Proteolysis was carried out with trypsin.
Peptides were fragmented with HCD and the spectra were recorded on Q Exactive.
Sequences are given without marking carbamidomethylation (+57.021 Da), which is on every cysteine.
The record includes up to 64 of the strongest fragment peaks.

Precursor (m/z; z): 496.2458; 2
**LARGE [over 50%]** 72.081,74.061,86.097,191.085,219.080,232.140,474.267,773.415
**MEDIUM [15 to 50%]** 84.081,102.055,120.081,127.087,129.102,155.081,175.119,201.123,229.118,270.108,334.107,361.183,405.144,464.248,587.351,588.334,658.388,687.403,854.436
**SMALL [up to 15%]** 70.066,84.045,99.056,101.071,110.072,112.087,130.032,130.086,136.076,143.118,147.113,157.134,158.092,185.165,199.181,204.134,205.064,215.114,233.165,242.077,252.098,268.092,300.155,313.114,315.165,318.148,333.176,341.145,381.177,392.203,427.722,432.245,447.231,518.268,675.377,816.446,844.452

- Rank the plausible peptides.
  M(ox)ADAIIEGR 0.90

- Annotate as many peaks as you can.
  175.119 y1; 232.140 y2; 361.183 y3; 474.267 y4; 587.351 y5; 658.388 y6; 773.415 y7; 844.452 y8; 219.080 b2; 334.107 b3; 405.144 b4; 158.092 y1-NH3; 215.114 y2-NH3; 155.081 b2-CH4SO; 270.108 b3-CH4SO; 341.145 b4-CH4SO; 191.085 a2; 464.248 precursor-CH4SO 2+; 300.155 int DAI; 84.045 immonium E-H2O; 86.097 immonium L/I; 102.055 immonium E; 112.087 immonium R-NH3

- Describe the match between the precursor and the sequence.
  With a calculated m/z of 496.2475, the error comes to -3.4 ppm.